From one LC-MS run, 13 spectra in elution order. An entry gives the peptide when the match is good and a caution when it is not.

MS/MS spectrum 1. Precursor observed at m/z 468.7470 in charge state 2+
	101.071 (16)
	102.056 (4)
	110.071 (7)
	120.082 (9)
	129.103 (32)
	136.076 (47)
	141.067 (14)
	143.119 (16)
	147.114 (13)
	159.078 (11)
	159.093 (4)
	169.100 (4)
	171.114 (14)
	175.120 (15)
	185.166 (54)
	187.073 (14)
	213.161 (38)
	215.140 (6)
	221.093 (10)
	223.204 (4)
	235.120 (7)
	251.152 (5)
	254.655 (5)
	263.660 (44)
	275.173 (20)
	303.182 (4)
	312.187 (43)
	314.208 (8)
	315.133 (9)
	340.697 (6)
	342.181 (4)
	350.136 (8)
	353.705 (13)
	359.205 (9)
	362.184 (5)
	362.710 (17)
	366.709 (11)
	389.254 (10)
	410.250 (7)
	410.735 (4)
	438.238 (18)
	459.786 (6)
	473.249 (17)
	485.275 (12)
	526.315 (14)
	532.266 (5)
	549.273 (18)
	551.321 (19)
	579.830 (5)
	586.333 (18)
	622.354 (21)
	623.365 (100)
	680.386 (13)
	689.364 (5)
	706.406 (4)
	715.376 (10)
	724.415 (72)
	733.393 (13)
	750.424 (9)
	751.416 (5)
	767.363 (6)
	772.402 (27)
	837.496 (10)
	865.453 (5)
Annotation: 147.114: y1; 275.173: y3; 438.238: y4; 551.321: y5; 622.354: y6; 750.424: y7; 865.453: y8; 187.073: b2; 315.133: b3; 129.103: y1-H2O; 733.393: y7-NH3; 159.078: a2; 101.071: Imm-Q; 136.076: Imm-Y
Peptide candidates:
1) ADQALYGAK, probability 0.99
Formula: C41H65N11O14
Calculated monoisotopic mass: 935.4712 Da
Matched intensity: 25%
Measured neutral mass: 935.479 Da
Order not shown by the fragments: G7-A8
Probably mixed in: VITPHTLR [z=2] - 175.120: y1; 213.161: b2; 314.208: b3; 389.254: y3; 526.315: y4; 623.365: y5; 724.415: y6; 837.496: y7

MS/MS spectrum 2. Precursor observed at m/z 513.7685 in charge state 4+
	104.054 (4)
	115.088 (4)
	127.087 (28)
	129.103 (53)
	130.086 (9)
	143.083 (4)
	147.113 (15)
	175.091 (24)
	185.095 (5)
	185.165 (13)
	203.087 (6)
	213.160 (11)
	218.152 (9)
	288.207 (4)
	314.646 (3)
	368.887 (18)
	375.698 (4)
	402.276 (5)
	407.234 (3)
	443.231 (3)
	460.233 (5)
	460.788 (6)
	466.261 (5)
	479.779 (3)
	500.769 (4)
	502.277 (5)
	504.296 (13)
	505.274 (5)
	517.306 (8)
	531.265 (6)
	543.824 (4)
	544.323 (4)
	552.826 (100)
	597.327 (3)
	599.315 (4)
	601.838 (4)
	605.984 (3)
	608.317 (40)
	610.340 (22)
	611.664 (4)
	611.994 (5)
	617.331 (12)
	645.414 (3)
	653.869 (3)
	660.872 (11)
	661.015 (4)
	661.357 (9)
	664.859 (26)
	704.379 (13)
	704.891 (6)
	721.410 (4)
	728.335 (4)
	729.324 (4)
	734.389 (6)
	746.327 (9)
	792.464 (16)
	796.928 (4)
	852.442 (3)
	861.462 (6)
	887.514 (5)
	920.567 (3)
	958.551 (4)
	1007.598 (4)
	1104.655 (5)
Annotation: 147.113: y1; 218.152: y2; 402.276: y4; 517.306: y5; 792.464: y7; 920.567: y8; 460.788: y8++; 1007.598: y9; 504.296: y9++; 1104.655: y10; 552.826: y10++; 368.887: y10+++; 610.340: y11++; 407.234: y11+++; 660.872: y12++; 704.379: y13++; 796.928: y15++; 861.462: y16++; 617.331: y17+++; 661.015: y18+++; 203.087: b2; 460.233: b4; 531.265: b5; 129.103: y1-H2O; 130.086: y1-NH3; 543.824: y10-H2O++; 544.323: y10-NH3++; 601.838: y11-NH3++; 852.442: y16-H2O++; 314.646: b6-NH3++; 175.091: a2; 185.095: int PS; 443.231: int KEAN; 104.054: Imm-M
Peptide candidates:
1) AMKEANSTDPSKFKDALAK, probability 0.99
Formula: C88H146N24O30S
Calculated monoisotopic mass: 2051.0357 Da
Matched intensity: 64%
Measured neutral mass: 2051.045 Da
Order not shown by the fragments: F13-K14, A16-L17

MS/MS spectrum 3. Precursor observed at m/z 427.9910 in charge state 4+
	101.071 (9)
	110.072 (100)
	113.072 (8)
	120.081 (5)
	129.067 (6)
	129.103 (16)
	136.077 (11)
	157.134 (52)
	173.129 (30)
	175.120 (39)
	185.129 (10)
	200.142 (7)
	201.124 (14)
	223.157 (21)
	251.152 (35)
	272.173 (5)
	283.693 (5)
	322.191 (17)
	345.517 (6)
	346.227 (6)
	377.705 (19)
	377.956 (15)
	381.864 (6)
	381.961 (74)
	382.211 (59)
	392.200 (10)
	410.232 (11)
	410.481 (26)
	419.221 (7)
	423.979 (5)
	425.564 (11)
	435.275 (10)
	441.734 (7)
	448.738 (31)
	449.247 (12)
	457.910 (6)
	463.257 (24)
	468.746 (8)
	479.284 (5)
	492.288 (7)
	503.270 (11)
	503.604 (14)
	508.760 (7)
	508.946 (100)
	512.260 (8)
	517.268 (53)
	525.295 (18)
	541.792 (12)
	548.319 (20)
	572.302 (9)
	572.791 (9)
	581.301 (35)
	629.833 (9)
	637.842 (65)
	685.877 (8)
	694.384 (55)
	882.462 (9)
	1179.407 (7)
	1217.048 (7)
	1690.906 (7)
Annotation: 175.120: y1; 512.260: y4; 392.200: y6++; 448.738: y7++; 517.268: y8++; 581.301: y9++; 637.842: y10++; 425.564: y10+++; 694.384: y11++; 463.257: y11+++; 508.946: y12+++; 381.961: y12++++; 410.232: y13++++; 185.129: b2; 322.191: b3; 435.275: b4; 508.760: y8-NH3++; 572.791: y9-NH3++; 685.877: y11-NH3++; 157.134: a2; 223.157: int LH-CO; 251.152: int LH; 101.071: Imm-Q; 110.072: Imm-H; 382.211: y12++++ M+1
Peptide candidates:
1) ALHLLQHLRDEAHR, probability 0.99
Formula: C74H121N27O20
Calculated monoisotopic mass: 1707.9281 Da
Matched intensity: 70%
Measured neutral mass: 1707.935 Da
Order not shown by the fragments: R9-D10, E11-H13

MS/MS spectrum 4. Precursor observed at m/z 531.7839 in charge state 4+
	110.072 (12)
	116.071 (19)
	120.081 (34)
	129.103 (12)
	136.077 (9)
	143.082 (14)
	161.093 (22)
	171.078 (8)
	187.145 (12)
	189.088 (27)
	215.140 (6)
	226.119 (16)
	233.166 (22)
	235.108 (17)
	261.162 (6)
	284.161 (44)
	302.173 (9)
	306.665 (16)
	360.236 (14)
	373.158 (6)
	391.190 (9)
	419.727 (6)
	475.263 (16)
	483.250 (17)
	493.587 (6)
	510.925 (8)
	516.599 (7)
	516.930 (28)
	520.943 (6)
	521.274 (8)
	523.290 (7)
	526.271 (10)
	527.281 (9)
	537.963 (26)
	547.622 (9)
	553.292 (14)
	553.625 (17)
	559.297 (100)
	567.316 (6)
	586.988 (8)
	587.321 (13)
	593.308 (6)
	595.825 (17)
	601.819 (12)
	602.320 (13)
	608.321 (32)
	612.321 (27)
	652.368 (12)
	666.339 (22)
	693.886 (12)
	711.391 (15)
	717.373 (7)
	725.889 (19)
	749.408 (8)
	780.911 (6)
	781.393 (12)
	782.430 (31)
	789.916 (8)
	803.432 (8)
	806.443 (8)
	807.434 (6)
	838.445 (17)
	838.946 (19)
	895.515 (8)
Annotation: 360.236: y3; 475.263: y4; 612.321: y5; 306.665: y5++; 711.391: y6; 782.430: y7; 895.515: y8; 567.316: y10++; 595.825: y11++; 652.368: y12++; 725.889: y13++; 789.916: y14++; 838.445: y15++; 559.297: y15+++; 608.321: y16+++; 189.088: b2; 302.173: b3; 129.103: y1-H2O; 693.886: y13-CH4SO++; 717.373: y13-NH3++; 780.911: y14-H2O++; 781.393: y14-NH3++; 806.443: y15-CH4SO++; 171.078: b2-H2O; 284.161: b3-H2O; 161.093: a2; 527.281: p-H2O++++; 187.145: int TI-CO; 215.140: int TI; 226.119: int PQ; 233.166: int IF-CO; 261.162: int IF; 373.158: int PQM[Oxidation]; 110.072: Imm-H; 120.081: Imm-F; 838.946: y15++ M+1
Peptide candidates:
1) STIFPQM[Oxidation]IGHTLAVHDGRK, probability 0.50
2) STIFPQM[Oxidation]IGHTIAVHDGRK, probability 0.50
Mass alone cannot separate the I and L versions.
Measured neutral mass: 2123.106 Da

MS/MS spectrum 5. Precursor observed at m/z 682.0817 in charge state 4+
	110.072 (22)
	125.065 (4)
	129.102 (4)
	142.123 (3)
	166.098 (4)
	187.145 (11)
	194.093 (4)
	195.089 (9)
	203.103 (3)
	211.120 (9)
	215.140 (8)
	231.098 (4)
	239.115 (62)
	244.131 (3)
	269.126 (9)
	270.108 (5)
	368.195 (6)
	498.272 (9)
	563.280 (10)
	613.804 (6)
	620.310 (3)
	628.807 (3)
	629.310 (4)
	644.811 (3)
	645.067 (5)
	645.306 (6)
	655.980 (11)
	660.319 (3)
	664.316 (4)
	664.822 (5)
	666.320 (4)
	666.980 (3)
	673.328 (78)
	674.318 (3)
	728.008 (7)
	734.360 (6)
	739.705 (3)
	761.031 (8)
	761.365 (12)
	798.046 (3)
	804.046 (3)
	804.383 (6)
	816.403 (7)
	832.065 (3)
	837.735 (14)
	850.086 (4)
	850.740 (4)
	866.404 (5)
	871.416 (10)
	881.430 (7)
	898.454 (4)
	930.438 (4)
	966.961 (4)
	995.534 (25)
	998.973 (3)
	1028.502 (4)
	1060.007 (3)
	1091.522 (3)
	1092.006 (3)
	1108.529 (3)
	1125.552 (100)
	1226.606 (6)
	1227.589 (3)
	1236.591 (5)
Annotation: 628.807: y9++; 866.404: y13++; 930.438: y14++; 998.973: y15++; 666.320: y15+++; 1091.522: y17++; 728.008: y17+++; 761.031: y18+++; 804.046: y19+++; 837.735: y20+++; 871.416: y21+++; 215.140: b2; 664.316: b11++; 966.961: b16++; 1227.589: b20++; 620.310: y9-NH3++; 187.145: a2; 110.072: Imm-H; 629.310: y9++ M+1; 664.822: b11++ M+1; 761.365: y18+++ M+1; 804.383: y19+++ M+1
Peptide candidates:
1) ITTEVGQHQM[Oxidation]WAAHYYTYTRPR, probability 0.98
Formula: C122H177N35O35S
Calculated monoisotopic mass: 2724.2867 Da
Matched intensity: 24%
Measured neutral mass: 2724.298 Da
Order not shown by the fragments: G6-Q7, M10-W11, H14-Y16, T17-R20, P21-R22

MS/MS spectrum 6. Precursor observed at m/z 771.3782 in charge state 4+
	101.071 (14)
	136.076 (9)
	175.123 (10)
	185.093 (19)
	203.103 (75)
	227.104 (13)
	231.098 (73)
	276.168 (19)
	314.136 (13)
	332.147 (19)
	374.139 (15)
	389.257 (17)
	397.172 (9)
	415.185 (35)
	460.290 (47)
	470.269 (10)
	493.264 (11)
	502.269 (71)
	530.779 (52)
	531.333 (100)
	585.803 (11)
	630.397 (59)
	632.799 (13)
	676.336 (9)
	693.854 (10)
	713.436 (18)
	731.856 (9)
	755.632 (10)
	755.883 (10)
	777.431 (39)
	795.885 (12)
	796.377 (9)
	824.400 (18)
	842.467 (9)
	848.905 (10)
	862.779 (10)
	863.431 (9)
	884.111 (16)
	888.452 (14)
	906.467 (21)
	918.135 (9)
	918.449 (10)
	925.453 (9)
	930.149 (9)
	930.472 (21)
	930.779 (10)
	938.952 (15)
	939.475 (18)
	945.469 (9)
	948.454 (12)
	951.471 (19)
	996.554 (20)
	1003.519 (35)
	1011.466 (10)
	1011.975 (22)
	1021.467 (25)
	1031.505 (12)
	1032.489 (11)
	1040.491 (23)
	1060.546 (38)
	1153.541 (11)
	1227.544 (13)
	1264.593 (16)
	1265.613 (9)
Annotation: 276.168: y2; 389.257: y3; 460.290: y4; 531.333: y5; 630.397: y6; 777.431: y7; 906.467: y8; 1003.519: y9; 502.269: y9++; 1060.546: y10; 530.779: y10++; 693.854: y13++; 1031.505: y19++; 884.111: y24+++; 951.471: y26+++; 231.098: b2; 332.147: b3; 1021.467: b9; 848.905: b15++; 1011.975: b18++; 1040.491: b19++; 1153.541: b21++; 713.436: y7-CH4SO; 888.452: y8-H2O; 470.269: y9-CH4SO++; 493.264: y9-H2O++; 996.554: y10-CH4SO; 585.803: y11-H2O++; 314.136: b3-H2O; 415.185: b4-H2O; 938.952: b17-H2O++; 203.103: a2; 227.104: int PE; 374.139: int PEM[Oxidation]; 676.336: int PEKTGY; 101.071: Imm-Q; 136.076: Imm-Y
Peptide candidates:
1) TETTPYGRDPEKTGYPTQGPEM[Oxidation]VAAITR, probability 0.99
Formula: C132H208N36O47S
Calculated monoisotopic mass: 3081.4713 Da
Matched intensity: 76%
Measured neutral mass: 3081.484 Da
Order not shown by the fragments: T1-E2, P5-D9, P10-Y15, P16-Q18, T27-R28

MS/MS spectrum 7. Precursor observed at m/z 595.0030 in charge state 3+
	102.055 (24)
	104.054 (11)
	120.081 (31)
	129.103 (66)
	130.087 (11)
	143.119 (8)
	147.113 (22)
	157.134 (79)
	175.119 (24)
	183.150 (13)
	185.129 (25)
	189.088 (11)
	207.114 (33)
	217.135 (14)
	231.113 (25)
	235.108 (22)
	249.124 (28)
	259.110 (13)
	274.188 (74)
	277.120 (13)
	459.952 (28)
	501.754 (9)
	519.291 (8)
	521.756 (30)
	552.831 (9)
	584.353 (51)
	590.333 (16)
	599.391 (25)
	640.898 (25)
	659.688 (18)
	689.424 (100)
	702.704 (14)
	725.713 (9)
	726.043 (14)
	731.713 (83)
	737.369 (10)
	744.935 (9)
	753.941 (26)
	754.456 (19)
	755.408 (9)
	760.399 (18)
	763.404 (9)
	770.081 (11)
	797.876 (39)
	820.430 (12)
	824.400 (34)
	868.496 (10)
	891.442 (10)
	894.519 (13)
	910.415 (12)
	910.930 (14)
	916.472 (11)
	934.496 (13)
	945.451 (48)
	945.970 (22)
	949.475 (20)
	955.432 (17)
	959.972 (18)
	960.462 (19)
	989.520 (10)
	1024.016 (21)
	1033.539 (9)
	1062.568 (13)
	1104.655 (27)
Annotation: 175.119: y1; 274.188: y2; 584.353: y11++; 640.898: y12++; 689.424: y13++; 459.952: y13+++; 753.941: y14++; 277.120: b2; 755.408: b14++; 744.935: y14-H2O++; 259.110: b2-H2O; 102.055: a1; 249.124: a2; 120.081: Imm-F
Peptide candidates:
1) EFEPLGAVRPVKADVR, probability 0.90
Formula: C80H131N23O23
Calculated monoisotopic mass: 1781.9788 Da
Matched intensity: 31%
Measured neutral mass: 1781.987 Da
Order not shown by the fragments: E1-F2, G6-D14

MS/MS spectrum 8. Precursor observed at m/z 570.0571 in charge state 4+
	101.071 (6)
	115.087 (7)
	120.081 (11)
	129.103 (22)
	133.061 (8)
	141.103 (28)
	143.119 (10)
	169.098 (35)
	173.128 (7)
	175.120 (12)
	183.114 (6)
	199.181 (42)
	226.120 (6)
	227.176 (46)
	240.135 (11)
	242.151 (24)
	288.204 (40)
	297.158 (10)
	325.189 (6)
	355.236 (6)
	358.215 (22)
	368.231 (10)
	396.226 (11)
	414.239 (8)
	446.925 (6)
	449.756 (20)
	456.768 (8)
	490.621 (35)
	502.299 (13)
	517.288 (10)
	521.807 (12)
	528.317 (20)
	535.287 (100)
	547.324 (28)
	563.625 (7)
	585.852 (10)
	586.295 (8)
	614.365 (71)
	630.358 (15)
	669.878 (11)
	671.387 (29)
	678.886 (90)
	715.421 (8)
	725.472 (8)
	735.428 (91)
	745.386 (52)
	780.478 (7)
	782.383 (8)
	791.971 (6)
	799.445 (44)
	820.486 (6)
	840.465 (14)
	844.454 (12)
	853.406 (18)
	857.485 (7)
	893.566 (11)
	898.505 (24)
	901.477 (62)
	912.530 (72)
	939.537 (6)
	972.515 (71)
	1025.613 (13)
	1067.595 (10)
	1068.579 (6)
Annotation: 175.120: y1; 226.120: b3-H2O; 115.087: a2
Peptide candidates:
1) AATTGHLVLSSLHTNDAAGALTR, probability 0.60
2) anything else, probability 0.40
Measured neutral mass: 2276.199 Da

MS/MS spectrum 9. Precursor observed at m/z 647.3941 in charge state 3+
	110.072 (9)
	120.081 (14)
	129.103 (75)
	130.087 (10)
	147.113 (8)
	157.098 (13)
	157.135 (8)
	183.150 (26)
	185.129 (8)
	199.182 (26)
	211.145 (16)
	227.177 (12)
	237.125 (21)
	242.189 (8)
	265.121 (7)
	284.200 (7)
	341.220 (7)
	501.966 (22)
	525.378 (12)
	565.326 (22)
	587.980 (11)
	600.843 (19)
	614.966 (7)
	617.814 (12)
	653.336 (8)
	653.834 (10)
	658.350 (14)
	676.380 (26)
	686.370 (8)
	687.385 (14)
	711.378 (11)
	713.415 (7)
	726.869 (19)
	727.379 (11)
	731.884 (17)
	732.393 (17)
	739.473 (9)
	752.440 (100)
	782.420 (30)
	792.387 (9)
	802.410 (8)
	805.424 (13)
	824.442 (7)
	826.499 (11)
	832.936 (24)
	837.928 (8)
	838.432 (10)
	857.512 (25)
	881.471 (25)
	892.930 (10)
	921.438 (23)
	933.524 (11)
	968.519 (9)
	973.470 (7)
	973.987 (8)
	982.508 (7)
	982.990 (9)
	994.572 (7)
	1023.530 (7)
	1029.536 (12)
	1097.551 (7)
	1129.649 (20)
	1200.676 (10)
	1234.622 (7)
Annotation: 994.572: y8; 752.440: y13++; 857.512: y15++; 227.177: b2; 826.499: b15-NH3++; 199.182: a2; 110.072: Imm-H
Peptide candidates:
1) ILPIPAIEVSKKELHPR, probability 0.60
2) anything else, probability 0.40
Measured neutral mass: 1939.160 Da
Probably mixed in: IKAIVVDSPTTFDAPVKEPERFK [z=4] - 147.113: y1; 242.189: b2; 525.378: b5; 676.380: y5; 739.473: b7; 805.424: y6; 1200.676: y10

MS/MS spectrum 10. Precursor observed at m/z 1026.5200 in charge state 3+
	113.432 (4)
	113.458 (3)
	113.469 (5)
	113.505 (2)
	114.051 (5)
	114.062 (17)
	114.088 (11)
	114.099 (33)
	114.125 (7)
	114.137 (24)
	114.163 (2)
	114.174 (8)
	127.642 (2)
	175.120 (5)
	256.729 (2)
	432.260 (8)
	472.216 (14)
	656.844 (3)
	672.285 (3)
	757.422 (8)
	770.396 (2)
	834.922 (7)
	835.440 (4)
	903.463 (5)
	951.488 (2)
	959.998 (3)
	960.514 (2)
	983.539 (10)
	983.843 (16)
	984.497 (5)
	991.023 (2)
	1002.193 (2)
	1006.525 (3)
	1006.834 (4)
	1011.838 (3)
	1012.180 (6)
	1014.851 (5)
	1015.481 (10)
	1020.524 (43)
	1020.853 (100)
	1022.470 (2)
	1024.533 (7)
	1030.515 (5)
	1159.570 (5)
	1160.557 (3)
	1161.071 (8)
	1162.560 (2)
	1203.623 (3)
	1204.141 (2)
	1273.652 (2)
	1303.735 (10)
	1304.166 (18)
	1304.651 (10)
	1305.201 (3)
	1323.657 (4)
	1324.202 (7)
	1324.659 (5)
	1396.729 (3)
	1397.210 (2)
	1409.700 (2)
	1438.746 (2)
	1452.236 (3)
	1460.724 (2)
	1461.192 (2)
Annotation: 175.120: y1; 432.260: y4; 757.422: y7; 1030.515: y10; 1159.570: y11; 1409.700: y13; 1203.623: y21++; 1396.729: y25++; 472.216: b4; 672.285: b6; 656.844: b11++; 770.396: b13++; 834.922: b14++; 903.463: b15++; 959.998: b16++; 1024.533: b17++; 1161.071: b20++; 1323.657: b23++; 1452.236: b26++; 951.488: b16-NH3++; 1020.524: p-H2O+++; 1020.853: p-NH3+++
Peptide candidates:
1) ERADAERAWVKLNEHLESGEPVEGTVR, probability 0.90
Formula: C131H209N41O45
Calculated monoisotopic mass: 3076.5326 Da
Matched intensity: 47%
Measured neutral mass: 3076.538 Da
Order not shown by the fragments: E1-R2, A3-D4, A5-E6, R7-K11, L12-N13, S18-E20, P21-E23, G24-V26

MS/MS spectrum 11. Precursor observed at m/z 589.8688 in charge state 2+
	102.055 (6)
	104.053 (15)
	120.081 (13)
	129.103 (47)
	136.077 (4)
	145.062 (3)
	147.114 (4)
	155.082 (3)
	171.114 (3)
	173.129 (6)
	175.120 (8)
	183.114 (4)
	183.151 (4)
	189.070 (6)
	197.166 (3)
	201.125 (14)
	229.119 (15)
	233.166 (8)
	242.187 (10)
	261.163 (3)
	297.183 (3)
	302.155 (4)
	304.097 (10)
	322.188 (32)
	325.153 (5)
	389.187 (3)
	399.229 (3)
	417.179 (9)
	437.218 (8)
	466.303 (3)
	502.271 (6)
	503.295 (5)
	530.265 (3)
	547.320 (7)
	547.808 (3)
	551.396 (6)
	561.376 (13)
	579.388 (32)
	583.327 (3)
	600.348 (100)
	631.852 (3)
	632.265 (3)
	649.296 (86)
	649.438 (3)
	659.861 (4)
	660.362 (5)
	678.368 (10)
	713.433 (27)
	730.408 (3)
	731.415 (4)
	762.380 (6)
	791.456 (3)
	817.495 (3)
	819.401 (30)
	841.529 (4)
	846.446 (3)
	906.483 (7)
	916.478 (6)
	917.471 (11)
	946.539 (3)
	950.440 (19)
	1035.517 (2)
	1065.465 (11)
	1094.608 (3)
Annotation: 175.120: y1; 503.295: y5; 600.348: y6; 713.433: y7; 841.529: y8; 466.303: b4; 579.388: b5; 583.327: y6-NH3; 561.376: b5-H2O; 551.396: a5
Peptide candidates:
1) [Gln->pyro-Glu]-QLLKLPGGTIR, probability 0.99
Formula: C54H95N15O14
Calculated monoisotopic mass: 1177.7183 Da
Matched intensity: 29%
Measured neutral mass: 1177.723 Da
Order not shown by the fragments: Q1-L3, G7-I10
Probably mixed in: LDMGLPDDFR [z=2] - 229.119: b2; 322.188: y2; 417.179: b4; 437.218: y3; 530.265: b5; 649.296: y5; 762.380: y6; 819.401: y7; 950.440: y8; 1065.465: y9

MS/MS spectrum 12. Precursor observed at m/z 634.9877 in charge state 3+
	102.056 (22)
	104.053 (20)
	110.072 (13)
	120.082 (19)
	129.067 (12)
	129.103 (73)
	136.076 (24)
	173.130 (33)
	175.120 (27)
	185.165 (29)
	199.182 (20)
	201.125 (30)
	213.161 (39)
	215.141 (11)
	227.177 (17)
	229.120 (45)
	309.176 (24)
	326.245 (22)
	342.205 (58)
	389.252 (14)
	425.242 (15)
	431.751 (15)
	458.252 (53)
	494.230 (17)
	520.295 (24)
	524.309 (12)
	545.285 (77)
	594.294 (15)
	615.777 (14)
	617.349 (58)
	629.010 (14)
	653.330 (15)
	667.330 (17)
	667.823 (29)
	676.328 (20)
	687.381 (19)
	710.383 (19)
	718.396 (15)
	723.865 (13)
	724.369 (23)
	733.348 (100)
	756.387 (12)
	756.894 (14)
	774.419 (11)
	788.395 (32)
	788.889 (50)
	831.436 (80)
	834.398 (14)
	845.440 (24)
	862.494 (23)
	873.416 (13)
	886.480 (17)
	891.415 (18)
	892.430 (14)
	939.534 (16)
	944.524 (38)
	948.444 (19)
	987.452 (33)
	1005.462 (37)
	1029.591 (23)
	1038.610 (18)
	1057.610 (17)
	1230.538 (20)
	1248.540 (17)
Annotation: 175.120: y1; 458.252: y3; 545.285: y4; 676.328: y5; 733.348: y6; 834.398: y7; 891.415: y8; 948.444: y9; 1005.462: y10; 1248.540: y13; 229.120: b2; 342.205: b3; 873.416: y8-H2O; 987.452: y10-H2O; 494.230: y10-H2O++; 1230.538: y13-H2O; 615.777: y13-H2O++; 201.125: a2; 104.053: Imm-M
Peptide candidates:
1) LDLLTVDGAGGGTGMSPWR, probability 0.99
Formula: C82H131N23O27S
Calculated monoisotopic mass: 1901.9305 Da
Matched intensity: 37%
Measured neutral mass: 1901.941 Da
Order not shown by the fragments: L1-D2, L4-V6, D7-A9, P17-W18

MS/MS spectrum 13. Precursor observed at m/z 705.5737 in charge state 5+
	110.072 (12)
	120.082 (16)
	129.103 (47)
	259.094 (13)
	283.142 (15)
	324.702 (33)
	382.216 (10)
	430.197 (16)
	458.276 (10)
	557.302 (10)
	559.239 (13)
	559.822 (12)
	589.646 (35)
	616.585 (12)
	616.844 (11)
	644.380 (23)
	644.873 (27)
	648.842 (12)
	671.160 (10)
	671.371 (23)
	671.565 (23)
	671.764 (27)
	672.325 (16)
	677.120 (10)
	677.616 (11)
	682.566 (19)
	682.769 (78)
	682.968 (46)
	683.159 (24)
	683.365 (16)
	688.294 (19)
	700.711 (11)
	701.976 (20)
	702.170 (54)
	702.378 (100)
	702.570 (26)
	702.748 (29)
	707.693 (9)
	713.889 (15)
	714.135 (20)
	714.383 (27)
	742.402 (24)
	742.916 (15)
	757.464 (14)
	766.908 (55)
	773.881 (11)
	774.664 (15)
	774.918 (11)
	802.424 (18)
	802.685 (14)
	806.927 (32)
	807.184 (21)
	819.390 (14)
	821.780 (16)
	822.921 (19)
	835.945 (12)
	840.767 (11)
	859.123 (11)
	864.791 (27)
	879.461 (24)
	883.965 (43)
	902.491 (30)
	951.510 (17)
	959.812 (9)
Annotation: 324.702: y5++; 382.216: y6++; 559.822: y9++; 644.873: y11++; 766.908: y13++; 557.302: y14+++; 883.965: y15++; 589.646: y15+++; 821.780: y21+++; 864.791: y22+++; 902.491: y23+++; 951.510: y24+++; 671.160: y28^5; 682.566: y29^5; 430.197: b4; 559.239: b5; 672.325: b6; 819.390: b7; 822.921: b14++; 879.461: b15++; 707.693: b18+++; 283.142: b3-H2O; 701.976: p-H2O^5; 702.170: p-NH3^5; 259.094: int EE; 110.072: Imm-H; 120.082: Imm-F
Peptide candidates:
1) DGKEELFLENVDRVIPHEDGILLEDIFGRR, probability 0.99
Formula: C156H247N43O50
Calculated monoisotopic mass: 3522.8107 Da
Matched intensity: 41%
Measured neutral mass: 3522.832 Da
Order not shown by the fragments: K3-E4, N10-V14, G20-I21, L22-E24, I26-R30

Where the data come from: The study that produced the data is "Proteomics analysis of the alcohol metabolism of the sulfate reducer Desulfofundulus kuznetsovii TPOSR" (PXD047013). Species: Desulfofundulus sp. TPOSR. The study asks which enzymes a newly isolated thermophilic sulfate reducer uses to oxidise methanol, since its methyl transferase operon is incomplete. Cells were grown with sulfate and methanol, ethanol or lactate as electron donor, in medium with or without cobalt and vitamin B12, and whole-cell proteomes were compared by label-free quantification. The sample: strain: TPOSR (DSM 110707); genome: GCF_011393055.1; material: cells; treatment: lactate (20 mM) as electron donor; time: mid-exponential phase. The enzyme used for digestion was trypsin. Spectra were recorded on Orbitrap Exploris 480 using HCD fragmentation.